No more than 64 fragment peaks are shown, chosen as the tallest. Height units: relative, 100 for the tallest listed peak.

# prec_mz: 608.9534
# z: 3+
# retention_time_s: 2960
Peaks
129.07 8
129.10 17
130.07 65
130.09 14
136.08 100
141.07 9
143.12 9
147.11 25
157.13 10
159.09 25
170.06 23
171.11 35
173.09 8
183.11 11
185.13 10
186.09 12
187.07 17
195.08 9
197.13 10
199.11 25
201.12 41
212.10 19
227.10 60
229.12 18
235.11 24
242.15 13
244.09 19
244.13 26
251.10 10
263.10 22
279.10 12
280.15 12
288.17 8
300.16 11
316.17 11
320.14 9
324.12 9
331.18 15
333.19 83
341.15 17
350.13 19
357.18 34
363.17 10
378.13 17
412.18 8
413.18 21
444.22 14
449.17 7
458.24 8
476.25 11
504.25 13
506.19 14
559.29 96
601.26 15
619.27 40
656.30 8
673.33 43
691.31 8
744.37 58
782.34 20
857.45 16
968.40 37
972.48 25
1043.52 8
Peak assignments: {"136.08": "imm. Y", "559.29": "y4+", "333.19": "y2+", "227.10": "int(PE)", "744.37": "y6+", "673.33": "y5+", "201.12": "int(DL-CO)", "619.27": "b6+", "968.40": "b9+", "171.11": "b2+", "357.18": "b4+", "159.09": "imm. W", "972.48": "y8+", "147.11": "y1+", "199.11": "int(PE-CO)", "235.11": "int(YA)", "263.10": "int(DF)", "413.18": "int(PEW)", "782.34": "b7+", "350.13": "int(DYA)", "244.09": "int(GAD)", "212.10": "int(NP)", "229.12": "int(DL)", "187.07": "int(AD)", "341.15": "int(NPE)", "129.10": "y1-H2O+", "378.13": "int(DFD)", "857.45": "y7+", "601.26": "b6-H2O+", "130.09": "y1-NH3+", "444.22": "y3-H2O+", "504.25": "b5+", "242.15": "b3+", "186.09": "int(AN)", "279.10": "int(DY)", "280.15": "y4++", "316.17": "y2-NH3+", "476.25": "a5+", "300.16": "int(ADL)", "157.13": "int(LA-CO)", "251.10": "int(DY-CO)", "185.13": "int(LA)", "143.12": "a2+", "656.30": "y5-NH3+", "129.07": "int(GA)", "412.18": "int(ANPE)", "1043.52": "y9+", "449.17": "int(ADFD)"}
Top hit: LGADFDYADLANPEWK
Reliability: 99%
Calculated monoisotopic mass: 1823.8366 Da
Intensity explained: 83%
Cleavages seen: 13 of 15
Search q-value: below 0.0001
Order not fixed by the main ion series: L1-G2, P13-E14

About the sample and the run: The sample under study is from Aliivibrio salmonicida LFI1238. Experimental condition: strain: LFI1238; medium: minimal medium with 1% beta-chitin as sole carbon source; time: mid-exponential phase. The peptides result from digestion with trypsin. Instrument used: Q Exactive. Fragmentation used: HCD.